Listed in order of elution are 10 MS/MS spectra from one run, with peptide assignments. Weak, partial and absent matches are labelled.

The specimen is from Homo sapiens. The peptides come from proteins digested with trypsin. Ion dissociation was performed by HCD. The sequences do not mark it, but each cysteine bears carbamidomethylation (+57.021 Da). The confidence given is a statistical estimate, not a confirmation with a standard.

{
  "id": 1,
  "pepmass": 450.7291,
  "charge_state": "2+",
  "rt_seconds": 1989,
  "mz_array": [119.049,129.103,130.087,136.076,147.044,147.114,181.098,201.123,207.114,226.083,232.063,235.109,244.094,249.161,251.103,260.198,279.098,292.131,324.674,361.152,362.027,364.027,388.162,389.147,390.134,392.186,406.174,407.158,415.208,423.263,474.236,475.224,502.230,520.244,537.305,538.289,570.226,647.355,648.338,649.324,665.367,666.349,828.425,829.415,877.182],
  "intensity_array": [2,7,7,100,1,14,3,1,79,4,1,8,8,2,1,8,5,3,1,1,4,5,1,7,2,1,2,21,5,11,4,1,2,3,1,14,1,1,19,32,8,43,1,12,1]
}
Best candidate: AYQN[Deamidated]YIK
P(correct): 95%
Also possible: AYQ[Deamidated]NYIK (5%)
Localization is not certain.
Residues whose order the peaks leave open: none
Annotated peaks under the best match:
immonium Y	136.076
a2	207.114
y5	666.349
y5-NH3	649.324
internal YQN[Deamidated]	407.158
y4	538.289
y1	147.114
y6	829.415
y3	423.263
y2	260.198
b2	235.109
internal QN[Deamidated]	244.094
y1-H2O	129.103
y1-NH3	130.087
y6 2+	415.208
internal N[Deamidated]Y	279.098
internal YQ	292.131
internal QN[Deamidated]YI	520.244
internal N[Deamidated]Y-CO	251.103
internal YQN[Deamidated]Y	570.226
internal N[Deamidated]YI	392.186

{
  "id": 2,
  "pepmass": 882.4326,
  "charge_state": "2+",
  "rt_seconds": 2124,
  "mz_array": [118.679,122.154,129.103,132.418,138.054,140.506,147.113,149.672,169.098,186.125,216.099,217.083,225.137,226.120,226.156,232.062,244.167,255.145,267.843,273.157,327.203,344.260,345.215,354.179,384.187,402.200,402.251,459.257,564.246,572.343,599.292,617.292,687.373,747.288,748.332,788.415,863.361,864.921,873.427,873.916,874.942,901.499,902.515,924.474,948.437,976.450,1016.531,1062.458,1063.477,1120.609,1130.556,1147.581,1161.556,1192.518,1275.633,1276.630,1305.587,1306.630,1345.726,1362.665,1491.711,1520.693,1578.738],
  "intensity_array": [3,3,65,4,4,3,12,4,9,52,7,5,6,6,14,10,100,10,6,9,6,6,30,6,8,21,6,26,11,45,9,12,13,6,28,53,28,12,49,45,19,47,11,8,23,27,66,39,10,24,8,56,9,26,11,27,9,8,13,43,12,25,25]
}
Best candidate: GKSESQMDITDINTPK
P(correct): 99%
Residues whose order the peaks leave open: G1-K2
Annotated peaks:
y2	244.167
y9	1016.531
y1-H2O	129.103
y10	1147.581
y7	788.415
b2	186.125
p-H2O 2+	873.427
y8	901.499
y5	572.343
p-NH3 2+	873.916
y12	1362.665
y3	345.215
b7	748.332
b8	863.361
b9	976.450
y4	459.257
b11	1192.518
b14	1520.693
y14	1578.738
b4	402.200
y2-H2O	226.156
y6	687.373
b6	617.292
y1	147.113
y13	1491.711
y11	1275.633
b3-H2O	255.145
b3	273.157
b2-NH3	169.098
y10-NH3	1130.556
b4-H2O	384.187
internal SQ	216.099
y3-H2O	327.203
internal SE	217.083

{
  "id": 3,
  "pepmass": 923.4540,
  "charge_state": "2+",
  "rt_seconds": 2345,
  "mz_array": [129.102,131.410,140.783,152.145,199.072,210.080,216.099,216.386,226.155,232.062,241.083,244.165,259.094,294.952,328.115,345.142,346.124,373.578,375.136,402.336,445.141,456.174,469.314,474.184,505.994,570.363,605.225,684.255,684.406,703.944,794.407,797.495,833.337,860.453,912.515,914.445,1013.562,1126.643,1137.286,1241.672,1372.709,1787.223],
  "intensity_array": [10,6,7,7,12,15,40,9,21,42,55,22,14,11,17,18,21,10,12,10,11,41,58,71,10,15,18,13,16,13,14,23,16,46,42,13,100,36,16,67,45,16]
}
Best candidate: [Acetyl]-SESQMDITDINTPKPK
P(correct): 99%
Residues whose order the peaks leave open: S1-E2, P13-K14, P15-K16
Annotated peaks:
y9	1013.562
b4	474.184
y11	1241.672
y4	469.314
b2-H2O	241.083
y12	1372.709
y8	912.515
b4-H2O	456.174
internal SQ	216.099
y10	1126.643
y7	797.495
y2	244.165
b3	346.124
y2-H2O	226.155
internal ESQ	345.142
b5	605.225
b3-H2O	328.115
b7	833.337
y6	684.406
y5	570.363
y14 2+	794.407
b2	259.094
p-H2O 2+	914.445
internal QMD	375.136
y1-H2O	129.102

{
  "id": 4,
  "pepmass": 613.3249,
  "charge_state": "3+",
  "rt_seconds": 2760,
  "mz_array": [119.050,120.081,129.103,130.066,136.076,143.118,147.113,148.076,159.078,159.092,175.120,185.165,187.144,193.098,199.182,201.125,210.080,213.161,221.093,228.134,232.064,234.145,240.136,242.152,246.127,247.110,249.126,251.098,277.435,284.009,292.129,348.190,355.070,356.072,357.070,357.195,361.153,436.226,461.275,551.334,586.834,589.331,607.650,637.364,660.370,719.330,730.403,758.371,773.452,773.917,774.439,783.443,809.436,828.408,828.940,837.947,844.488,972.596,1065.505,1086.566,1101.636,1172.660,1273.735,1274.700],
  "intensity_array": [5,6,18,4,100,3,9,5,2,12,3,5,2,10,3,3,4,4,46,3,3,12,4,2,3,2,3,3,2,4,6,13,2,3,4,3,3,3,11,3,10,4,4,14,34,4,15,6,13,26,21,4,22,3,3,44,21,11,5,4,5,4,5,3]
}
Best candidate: YGASWTAEKAIAQLNSK
P(correct): 99%
Residues whose order the peaks leave open: none
Annotated peaks:
immonium Y	136.076
b2	221.093
y16 2+	837.947
y6	660.370
y14 2+	773.917
y15 2+	809.436
y8	844.488
y1-H2O	129.103
y13 2+	730.403
y12 2+	637.364
y3	348.190
y7	773.452
immonium W	159.092
y2	234.145
y9	972.596
y4	461.275
a2	193.098
y11 2+	586.834
y1	147.113
b3	292.129
y12	1273.735
b10	1065.505
y10	1101.636
y11	1172.660
y5	589.331
p-NH3 3+	607.650
y16-H2O 2+	828.940
b4-H2O	361.153
internal LN	228.134
internal QL	242.152
internal AS	159.078

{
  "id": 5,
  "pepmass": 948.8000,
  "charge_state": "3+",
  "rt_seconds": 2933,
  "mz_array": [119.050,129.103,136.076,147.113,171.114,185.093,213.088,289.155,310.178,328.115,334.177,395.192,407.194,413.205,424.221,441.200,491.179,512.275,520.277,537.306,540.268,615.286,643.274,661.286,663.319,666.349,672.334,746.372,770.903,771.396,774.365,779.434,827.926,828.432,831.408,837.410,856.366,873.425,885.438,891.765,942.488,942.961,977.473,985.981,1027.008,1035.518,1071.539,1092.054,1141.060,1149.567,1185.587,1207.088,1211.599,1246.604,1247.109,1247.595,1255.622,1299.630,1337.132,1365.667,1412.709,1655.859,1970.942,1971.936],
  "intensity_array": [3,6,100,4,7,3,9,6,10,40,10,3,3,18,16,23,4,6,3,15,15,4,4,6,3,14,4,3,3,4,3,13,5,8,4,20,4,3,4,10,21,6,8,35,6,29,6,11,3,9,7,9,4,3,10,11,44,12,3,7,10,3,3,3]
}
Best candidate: IGYPDDIVSNDNKLNNEYLELNYK as its M+1 isotope
P(correct): 90%
Residues whose order the peaks leave open: S9-N10
Annotated peaks:
immonium Y	136.076
y21 2+	1255.622
internal PDD	328.115
y16 2+	985.981
y17 2+	1035.518
internal PDDI	441.200
y7	942.488
y21 3+	837.410
y3	424.221
y4	537.306
internal PDDIV	540.268
y5	666.349
y6	779.434
y10	1299.630
y18 2+	1092.054
y11	1412.709
y21-NH3 2+	1247.109
y22 3+	891.765
b3	334.177
y2	310.178
internal PD	213.088
y19 2+	1149.567
y20 2+	1207.088
y16-NH3 2+	977.473
y13 2+ isotope	828.432
b2	171.114
y9	1185.587
y23 2+	1365.667
y8	1071.539
y1-H2O	129.103
y17-NH3 2+	1027.008
b6	661.286
y13 2+	827.926
b6-H2O	643.274
internal YPDD	491.179
y14 2+	885.438
y1	147.113
y16 isotope	1971.936
y12 2+	770.903
y3-NH3	407.194
b7	774.365
y19-NH3 2+	1141.060
y21-H2O 2+	1246.604
internal PD-CO	185.093
y4-NH3	520.277
b8	873.425
y16	1970.942
a7	746.372
y22 2+	1337.132

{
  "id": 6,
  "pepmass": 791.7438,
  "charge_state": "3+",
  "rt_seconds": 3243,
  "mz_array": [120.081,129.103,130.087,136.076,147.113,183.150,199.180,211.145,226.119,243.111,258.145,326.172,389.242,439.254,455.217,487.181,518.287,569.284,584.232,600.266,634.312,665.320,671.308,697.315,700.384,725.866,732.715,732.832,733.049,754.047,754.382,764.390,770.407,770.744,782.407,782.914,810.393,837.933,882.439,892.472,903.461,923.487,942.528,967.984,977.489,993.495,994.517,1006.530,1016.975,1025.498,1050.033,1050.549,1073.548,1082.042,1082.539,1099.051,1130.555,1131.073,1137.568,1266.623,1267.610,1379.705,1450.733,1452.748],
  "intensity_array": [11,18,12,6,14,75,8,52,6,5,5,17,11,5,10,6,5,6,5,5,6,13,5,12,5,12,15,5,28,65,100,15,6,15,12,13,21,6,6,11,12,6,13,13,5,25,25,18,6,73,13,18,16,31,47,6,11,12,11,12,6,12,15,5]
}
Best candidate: LPIDENQLALEMNKVM[Oxidation]ELEK
P(correct): 99%
Residues whose order the peaks leave open: N6-Q7, L18-E19
Annotated peaks:
y19 3+ isotope	754.382
a2	183.150
y17 2+	1025.498
y19 3+	754.047
b2	211.145
y18 2+ isotope	1082.539
y18 2+	1082.042
y17-CH4SO 2+	993.495
b9	994.517
b7	810.393
y8	1006.530
y1-H2O	129.103
internal PID	326.172
y12	1450.733
y6	764.390
p-CH4SO 3+ isotope	770.744
y1	147.113
y16 2+	967.984
y13 2+ isotope	782.914
y5	665.320
y8-CH4SO	942.528
internal PIDENQ	697.315
y13 2+	782.407
y11	1379.705
y15 2+	903.461
y10	1266.623
y1-NH3	130.087
y12 2+	725.866
y9	1137.568
y3	389.242
y19 2+	1130.555
y7	892.472
internal PIDE	455.217
y14-NH3 2+	837.933
internal DENQ	487.181
y17-NH3 2+	1016.975
y9 2+	569.284
b8	923.487
p-CH4SO 3+	770.407
y4	518.287
internal NQ	243.111
b4	439.254
y2-H2O	258.145
b9-NH3	977.489

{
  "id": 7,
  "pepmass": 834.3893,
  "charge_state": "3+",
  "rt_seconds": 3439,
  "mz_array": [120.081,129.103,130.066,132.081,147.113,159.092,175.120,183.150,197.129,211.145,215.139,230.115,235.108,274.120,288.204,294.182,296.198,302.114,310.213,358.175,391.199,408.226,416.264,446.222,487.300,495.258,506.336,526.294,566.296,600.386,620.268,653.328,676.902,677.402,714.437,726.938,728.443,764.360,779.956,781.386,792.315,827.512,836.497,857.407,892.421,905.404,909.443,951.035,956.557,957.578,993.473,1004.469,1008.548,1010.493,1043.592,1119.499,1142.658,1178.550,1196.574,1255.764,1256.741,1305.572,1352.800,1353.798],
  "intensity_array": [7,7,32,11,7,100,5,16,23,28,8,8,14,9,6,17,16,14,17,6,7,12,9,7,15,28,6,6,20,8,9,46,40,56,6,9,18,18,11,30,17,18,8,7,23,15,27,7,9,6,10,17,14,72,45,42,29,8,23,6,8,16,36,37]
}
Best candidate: N[Deamidated]FNKDGDLVDWWTQQSASNFK
P(correct): 70%
Also possible: NFN[Deamidated]KDGDLVDWWTQQSASNFK (25%)
Localization is not certain.
Annotated peaks under the best match:
immonium W	159.092
y9	1010.493
y6	653.328
b10	1119.499
y7	781.386
y4	495.258
y8	909.443
y8-NH3	892.421
y10	1196.574
y5	566.296
y7-NH3	764.360
b9	1004.469
y2	294.182
b7	792.315
b11	1305.572
b8	905.404
internal DW	302.114
a2	235.108
y3	408.226
y9-NH3	993.473
internal DW-CO	274.120
b5	620.268
internal TQ	230.115
y1	147.113
y1-H2O	129.103
y7 2+	391.199
immonium F	120.081
y8-H2O 2+	446.222
internal NKD	358.175

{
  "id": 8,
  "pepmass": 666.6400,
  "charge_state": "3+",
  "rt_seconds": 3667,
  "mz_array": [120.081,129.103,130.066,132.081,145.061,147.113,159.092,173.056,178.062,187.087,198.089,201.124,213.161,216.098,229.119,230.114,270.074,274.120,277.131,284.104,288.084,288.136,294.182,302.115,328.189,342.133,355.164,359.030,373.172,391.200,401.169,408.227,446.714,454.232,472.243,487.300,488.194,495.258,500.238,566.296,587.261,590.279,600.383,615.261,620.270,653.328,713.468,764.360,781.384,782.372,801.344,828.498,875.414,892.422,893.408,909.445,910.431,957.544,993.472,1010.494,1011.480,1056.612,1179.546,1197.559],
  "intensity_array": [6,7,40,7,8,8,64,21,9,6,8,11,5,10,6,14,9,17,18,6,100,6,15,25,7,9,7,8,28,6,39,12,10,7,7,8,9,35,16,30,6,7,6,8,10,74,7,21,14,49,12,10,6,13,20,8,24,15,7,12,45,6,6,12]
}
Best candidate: DGDLVDWWTQQ[Deamidated]SASNFK
P(correct): 90%
Also possible: DGDLVDWWTQ[Deamidated]QSASNFK (5%)
Localization is not certain.
Residues whose order the peaks leave open: D1-G2
Annotated peaks under the best match:
b3	288.084
y6	653.328
immonium W	159.092
y7	782.372
y9	1011.480
b4	401.169
y4	495.258
y5	566.296
a4	373.172
internal DW	302.115
y8	910.431
b2	173.056
y7-H2O	764.360
y8-NH3	893.408
internal DW-CO	274.120
b5	500.238
y2	294.182
internal TQ	230.114
y8-H2O	892.422
y10	1197.559
y3	408.227
b7	801.344
internal DL-CO	201.124
y8-H2O 2+	446.714
b3-H2O	270.074
internal DWW	488.194
b6	615.261
a2	145.061
y1	147.113
internal DLV	328.189
y1-H2O	129.103
y9-H2O	993.472
y10-H2O 2+	590.279
a5	472.243
y10-H2O	1179.546
internal WT	288.136
y3-NH3	391.200
immonium F	120.081
internal VDWW	587.261
internal DL	229.119
internal LV	213.161

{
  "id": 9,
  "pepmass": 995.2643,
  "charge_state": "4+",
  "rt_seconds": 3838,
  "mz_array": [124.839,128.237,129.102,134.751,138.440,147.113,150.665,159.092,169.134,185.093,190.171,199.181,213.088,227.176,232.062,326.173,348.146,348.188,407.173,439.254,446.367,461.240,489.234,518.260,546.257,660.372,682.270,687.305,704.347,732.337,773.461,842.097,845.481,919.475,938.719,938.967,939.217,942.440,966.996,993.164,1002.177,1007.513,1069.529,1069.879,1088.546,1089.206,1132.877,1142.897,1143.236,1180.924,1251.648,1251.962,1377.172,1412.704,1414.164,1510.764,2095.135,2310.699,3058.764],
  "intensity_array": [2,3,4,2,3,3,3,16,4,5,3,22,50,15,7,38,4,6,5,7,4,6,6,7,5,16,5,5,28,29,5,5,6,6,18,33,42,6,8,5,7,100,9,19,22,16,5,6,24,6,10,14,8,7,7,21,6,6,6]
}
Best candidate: LLPDIYGWPVATENWEQKYGASWTAEKAIAQLNSK
P(correct): 90%
Residues whose order the peaks leave open: P3-D4, P9-V10, T12-K18, Y19-A28, A30-L32, N33-S34
Annotated peaks:
y27 3+	1007.513
y33 4+ 2nd isotope	939.217
internal LPD	326.173
y33 4+ isotope	938.967
internal PDIYGW	732.337
a2	199.181
y29 3+	1088.546
y27 2+	1510.764
y33 4+	938.719
immonium W	159.092
y6	660.372
b2	227.176
y28 3+	1069.529
y24 2+	1377.172
y34 4+	966.996
b4	439.254
y25 2+	1412.704
internal PDIY	489.234
y30 3+	1142.897
y3	348.188
y17 2+	919.475
internal PDIYG	546.257
internal YGW	407.173
y7	773.461
y1-H2O	129.102
y1	147.113

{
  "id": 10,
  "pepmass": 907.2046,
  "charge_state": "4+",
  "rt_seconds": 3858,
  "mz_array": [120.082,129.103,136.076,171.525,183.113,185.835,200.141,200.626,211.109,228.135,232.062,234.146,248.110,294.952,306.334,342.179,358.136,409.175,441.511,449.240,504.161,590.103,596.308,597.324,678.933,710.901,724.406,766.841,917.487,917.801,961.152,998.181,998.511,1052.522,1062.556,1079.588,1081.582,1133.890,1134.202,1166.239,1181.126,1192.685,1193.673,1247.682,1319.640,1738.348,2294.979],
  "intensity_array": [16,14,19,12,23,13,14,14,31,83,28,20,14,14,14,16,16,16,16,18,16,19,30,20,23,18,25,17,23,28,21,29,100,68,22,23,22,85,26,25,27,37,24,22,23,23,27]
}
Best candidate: LNNEYLELNYKEDEYFENIIQNLKFSQSK
P(correct): 90%
Residues whose order the peaks leave open: L1-N2, L6-I19, Q21-L23, S26-Q27, S28-K29
Annotated peaks:
y24 3+ isotope	998.511
b2	228.135
y25 3+	1052.522
y10	1192.685
b2-NH3	211.109
y5	596.308
y24 3+	998.181
y6	724.406
y9	1079.588
y9-NH3	1062.556
y2	234.146
immonium Y	136.076
y4	449.240
b3	342.179
internal NNE	358.136
immonium F	120.082
y1-H2O	129.103
a2	200.141